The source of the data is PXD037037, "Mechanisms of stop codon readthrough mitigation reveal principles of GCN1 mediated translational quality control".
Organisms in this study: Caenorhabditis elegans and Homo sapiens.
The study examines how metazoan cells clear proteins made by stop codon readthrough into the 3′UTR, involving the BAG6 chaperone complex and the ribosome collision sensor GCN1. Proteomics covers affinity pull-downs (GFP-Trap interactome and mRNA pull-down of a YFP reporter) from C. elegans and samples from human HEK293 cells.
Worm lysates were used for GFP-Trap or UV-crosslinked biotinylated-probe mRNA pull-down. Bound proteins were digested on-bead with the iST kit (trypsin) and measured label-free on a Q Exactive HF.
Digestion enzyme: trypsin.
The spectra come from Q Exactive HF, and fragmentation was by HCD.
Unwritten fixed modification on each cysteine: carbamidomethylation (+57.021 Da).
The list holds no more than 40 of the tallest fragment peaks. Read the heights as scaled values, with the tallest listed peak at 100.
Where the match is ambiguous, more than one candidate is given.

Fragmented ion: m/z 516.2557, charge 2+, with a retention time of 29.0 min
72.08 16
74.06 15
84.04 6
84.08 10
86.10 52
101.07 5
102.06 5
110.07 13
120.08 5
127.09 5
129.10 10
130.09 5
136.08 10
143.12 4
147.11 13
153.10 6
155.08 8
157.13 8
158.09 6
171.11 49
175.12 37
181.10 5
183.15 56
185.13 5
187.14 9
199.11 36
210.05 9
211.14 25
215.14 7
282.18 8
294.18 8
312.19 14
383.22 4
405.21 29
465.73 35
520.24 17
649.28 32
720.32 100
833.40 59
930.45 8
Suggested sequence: TPLAEDTER 99%
Precursor mass error: +3.6 ppm; Share of listed intensity explained: 82%; Organism: Caenorhabditis elegans; Residues the ladder does not order: T7-E8
Fragment annotation:
* 175.12 = y1
* 405.21 = y3
* 520.24 = y4
* 649.28 = y5
* 720.32 = y6
* 833.40 = y7
* 930.45 = y8
* 465.73 = y8²⁺
* 199.11 = b2
* 312.19 = b3
* 158.09 = y1-NH3
* 181.10 = b2-H2O
* 294.18 = b3-H2O
* 74.06 = a1
* 171.11 = a2
* 157.13 = int LA-CO
* 183.15 = int PL-CO
* 185.13 = int LA
* 211.14 = int PL
* 282.18 = int PLA
* 84.04 = imm(E-H2O)
* 86.10 = imm(L/I)
* 102.06 = imm(E)